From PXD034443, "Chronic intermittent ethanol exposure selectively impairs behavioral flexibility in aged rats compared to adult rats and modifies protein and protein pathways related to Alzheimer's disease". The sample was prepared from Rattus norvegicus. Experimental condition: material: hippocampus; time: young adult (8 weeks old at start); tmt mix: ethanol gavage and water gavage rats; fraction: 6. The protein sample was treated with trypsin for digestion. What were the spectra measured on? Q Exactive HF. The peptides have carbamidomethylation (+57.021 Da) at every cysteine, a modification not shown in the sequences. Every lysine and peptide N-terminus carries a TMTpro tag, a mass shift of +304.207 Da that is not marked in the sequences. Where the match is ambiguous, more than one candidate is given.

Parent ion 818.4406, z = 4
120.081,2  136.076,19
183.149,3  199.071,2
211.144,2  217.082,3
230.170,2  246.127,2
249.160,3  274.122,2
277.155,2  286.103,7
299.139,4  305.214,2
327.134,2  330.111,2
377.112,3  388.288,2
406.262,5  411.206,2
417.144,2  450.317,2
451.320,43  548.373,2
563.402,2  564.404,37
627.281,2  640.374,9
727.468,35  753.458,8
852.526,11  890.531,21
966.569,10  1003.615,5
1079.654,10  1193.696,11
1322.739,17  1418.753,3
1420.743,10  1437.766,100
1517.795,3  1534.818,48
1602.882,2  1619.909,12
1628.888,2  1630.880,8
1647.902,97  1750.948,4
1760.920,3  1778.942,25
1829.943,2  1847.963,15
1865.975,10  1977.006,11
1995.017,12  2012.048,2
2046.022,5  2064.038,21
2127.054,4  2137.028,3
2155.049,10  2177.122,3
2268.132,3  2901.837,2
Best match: TPHLVNLNEDPLMSECLLYYIK, very strong, 99%
Molecular formula: C136[13C]14H238N30[15N]4O42S2
Error: +0.2 ppm
Intensity explained: 91%
Bonds covered: 20 of 21
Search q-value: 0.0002
Observed mass: 3269.733 Da
Order not shown by the fragments: P2-H3
Peaks accounted for: 1437.766 [b(10)], 1647.902 [b(12)], 1534.818 [b(11)], 451.320 [y(1)], 564.404 [y(2)], 727.468 [y(3)], 1778.942 [b(13)], 890.531 [y(4)], 136.076 [immonium Y], 1322.739 [b(9)], 1847.963 [b(14)-H2O], 1619.909 [a(12)], 1995.017 [b(15)], 1977.006 [b(15)-H2O], 852.526 [b(5)], 1193.696 [b(8)], 1079.654 [b(7)], 1865.975 [b(14)], 2155.049 [b(16)], 966.569 [b(6)], 1420.743 [b(10)-NH3], 640.374 [b(3)], 753.458 [b(4)], 1630.880 [b(12)-NH3], 1003.615 [y(5)], 406.262 [b(1)], 2127.054 [a(16)], 299.139 [internal YY-CO], 1750.948 [a(13)], 249.160 [internal LY-CO], 377.112 [internal SEC], 1517.795 [b(11)-NH3], 2268.132 [b(17)], 217.082 [internal SE], 2137.028 [b(16)-H2O], 183.149 [internal PL-CO], 1760.920 [b(13)-H2O], 305.214 [intact tag], 211.144 [internal PL], 246.127 [internal CL-CO], 199.071 [internal SE-H2O], 274.122 [internal CL], 327.134 [internal YY], 277.155 [internal LY]